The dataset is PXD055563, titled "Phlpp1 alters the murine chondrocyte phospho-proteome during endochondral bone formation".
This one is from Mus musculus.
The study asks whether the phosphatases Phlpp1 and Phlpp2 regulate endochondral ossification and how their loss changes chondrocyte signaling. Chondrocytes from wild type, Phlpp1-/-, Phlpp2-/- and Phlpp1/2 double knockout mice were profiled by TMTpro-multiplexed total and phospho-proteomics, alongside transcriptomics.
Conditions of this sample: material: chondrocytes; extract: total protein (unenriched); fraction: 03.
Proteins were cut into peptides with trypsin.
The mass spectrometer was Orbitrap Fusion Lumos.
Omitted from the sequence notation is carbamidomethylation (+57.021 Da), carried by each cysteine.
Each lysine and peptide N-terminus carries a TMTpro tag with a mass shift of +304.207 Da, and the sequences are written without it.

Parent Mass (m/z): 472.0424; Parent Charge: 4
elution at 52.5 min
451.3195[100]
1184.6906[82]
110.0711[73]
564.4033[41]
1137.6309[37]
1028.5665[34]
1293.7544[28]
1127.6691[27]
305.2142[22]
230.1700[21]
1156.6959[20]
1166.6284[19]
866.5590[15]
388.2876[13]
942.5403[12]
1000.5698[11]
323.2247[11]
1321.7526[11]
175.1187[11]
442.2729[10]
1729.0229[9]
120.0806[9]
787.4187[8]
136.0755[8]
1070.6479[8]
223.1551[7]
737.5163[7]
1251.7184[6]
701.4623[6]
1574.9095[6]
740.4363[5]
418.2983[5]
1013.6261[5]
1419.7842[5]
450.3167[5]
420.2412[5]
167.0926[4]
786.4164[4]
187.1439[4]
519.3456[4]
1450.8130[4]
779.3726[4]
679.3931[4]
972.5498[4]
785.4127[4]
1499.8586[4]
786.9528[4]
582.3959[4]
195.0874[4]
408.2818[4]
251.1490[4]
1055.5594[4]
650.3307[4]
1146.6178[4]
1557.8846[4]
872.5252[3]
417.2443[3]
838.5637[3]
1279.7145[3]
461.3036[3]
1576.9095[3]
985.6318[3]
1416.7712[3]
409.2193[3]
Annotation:
ion	m/z
y1	451.3195
y2	564.4033
y3	701.4623
y6	872.5252
b1	737.5163
b2	866.5590
b3	1013.6261
b4	1070.6479
b5	1127.6691
b6	1184.6906
b7	1321.7526
a2	838.5637
a3	985.6318
a6	1156.6959
a7	1293.7544
int. GH-CO	167.0926
int. GH	195.0874
int. HI-CO	223.1551
int. HI	251.1490
H immonium	110.0711
F immonium	120.0806
tag ion	305.2142
Likeliest peptide: KEFGGGHIK
Assignment confidence: high, 99%
Mods: only the fixed ones; Formula: C68[13C]21H144N16[15N]6O21; Backbone bonds with an ion: 8 of 8; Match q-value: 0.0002; Measured neutral mass: 1884.140 Da; Residues the ladder does not order: none